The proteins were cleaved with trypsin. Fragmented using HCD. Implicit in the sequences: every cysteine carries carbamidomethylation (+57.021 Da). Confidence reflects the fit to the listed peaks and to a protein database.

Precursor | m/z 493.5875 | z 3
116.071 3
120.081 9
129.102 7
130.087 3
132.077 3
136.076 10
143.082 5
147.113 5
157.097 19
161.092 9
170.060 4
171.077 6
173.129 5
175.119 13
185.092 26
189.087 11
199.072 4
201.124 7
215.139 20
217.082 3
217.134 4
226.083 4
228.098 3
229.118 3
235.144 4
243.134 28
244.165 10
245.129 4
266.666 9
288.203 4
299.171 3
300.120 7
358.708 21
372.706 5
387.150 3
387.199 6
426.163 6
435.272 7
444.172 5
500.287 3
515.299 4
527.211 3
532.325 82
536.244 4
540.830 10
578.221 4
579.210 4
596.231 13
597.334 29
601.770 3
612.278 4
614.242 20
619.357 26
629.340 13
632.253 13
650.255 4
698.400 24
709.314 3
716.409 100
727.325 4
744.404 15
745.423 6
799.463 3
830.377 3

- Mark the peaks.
  - 120.081: immonium F
- 157.097: internal PS-CO
- 161.092: a2
- 171.077: b2-H2O
- 173.129: internal SL-CO
- 175.119: y1
- 185.092: internal PS
- 189.087: b2
- 199.072: internal SE-H2O
- 201.124: internal SL
- 217.082: internal SE
- 217.134: internal PF-CO
- 245.129: internal PF
- 266.666: y4 2+
- 288.203: y2
- 300.120: b3-H2O
- 358.708: y6 2+
- 387.150: b4-H2O
- 435.272: y3
- 515.299: y4-NH3
- 532.325: y4
- 619.357: y5
- 632.253: b7-H2O
- 698.400: y6-H2O
- 716.409: y6

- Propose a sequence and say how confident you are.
  TSESTGSLPSPFLR, 99%

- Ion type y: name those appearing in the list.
  y1, y2, y3, y4, y5 and y6.

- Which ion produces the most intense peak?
  Peak at m/z 716.409, assigned y6: the last 6 residues (PSPFLR), charge 1+.

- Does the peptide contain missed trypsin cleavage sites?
  Missed sites: 0.

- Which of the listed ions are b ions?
  b2.